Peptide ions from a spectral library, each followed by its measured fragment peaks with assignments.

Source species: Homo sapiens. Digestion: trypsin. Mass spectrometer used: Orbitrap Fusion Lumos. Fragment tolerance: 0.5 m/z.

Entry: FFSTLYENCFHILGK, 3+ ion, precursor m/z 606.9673
1. m/z 120.2 intensité 763 <imm(F)>
2. m/z 121.2 intensité 82
3. m/z 129.1 intensité 155 <y1-H2O>
4. m/z 130.2 intensité 87
5. m/z 136.1 intensité 401 <imm(Y)>
6. m/z 143.1 intensité 80
7. m/z 147.2 intensité 137 <y1>
8. m/z 159.1 intensité 101
9. m/z 171.1 intensité 120
10. m/z 173.1 intensité 90
11. m/z 175.1 intensité 123
12. m/z 185.2 intensité 110
13. m/z 186.2 intensité 89
14. m/z 187.2 intensité 245 <y2-NH3>
15. m/z 189.2 intensité 141
16. m/z 191.2 intensité 80
17. m/z 199.3 intensité 92
18. m/z 201.1 intensité 89
19. m/z 204.2 intensité 303 <y2>
20. m/z 213.1 intensité 86
21. m/z 215.3 intensité 115
22. m/z 233.2 intensité 80
23. m/z 235.2 intensité 90
24. m/z 249.2 intensité 147
25. m/z 267.2 intensité 999 <a2>
26. m/z 268.2 intensité 170
27. m/z 284.2 intensité 371 <y5(2+)>
28. m/z 295.2 intensité 288 <b2>
29. m/z 302.2 intensité 104
30. m/z 317.2 intensité 229 <y3>
31. m/z 318.2 intensité 152
32. m/z 363.2 intensité 82
33. m/z 364.2 intensité 76
34. m/z 430.3 intensité 187 <y4>
35. m/z 443.3 intensité 80
36. m/z 465.3 intensité 81 <b4-H2O>
37. m/z 466.4 intensité 82 <y8(2+)>
38. m/z 476.2 intensité 85
39. m/z 493.3 intensité 76
40. m/z 567.4 intensité 127 <y5>
41. m/z 578.4 intensité 92 <b5-H2O>
42. m/z 579.4 intensité 87
43. m/z 589.4 intensité 162
44. m/z 598.5 intensité 81
45. m/z 612.5 intensité 197 <y10(2+)>
46. m/z 668.8 intensité 134 <y11(2+)>
47. m/z 669.5 intensité 77
48. m/z 714.5 intensité 93 <y6>
49. m/z 726.5 intensité 80
50. m/z 744.4 intensité 76
51. m/z 749.2 intensité 85
52. m/z 763.2 intensité 163 <y13(2+)>
53. m/z 795.5 intensité 110
54. m/z 817.5 intensité 109 <y7>
55. m/z 902.5 intensité 102
56. m/z 907.4 intensité 95
57. m/z 910.5 intensité 104
58. m/z 931.5 intensité 253 <y8>
59. m/z 932.5 intensité 115 <y8 iso1>
60. m/z 1060.6 intensité 376 <y9>
61. m/z 1061.6 intensité 177 <y9 iso1>
62. m/z 1223.6 intensité 367 <y10>
63. m/z 1224.6 intensité 209 <y10 iso1>
64. m/z 1336.7 intensité 74 <y11>
Confidence in the match: 99%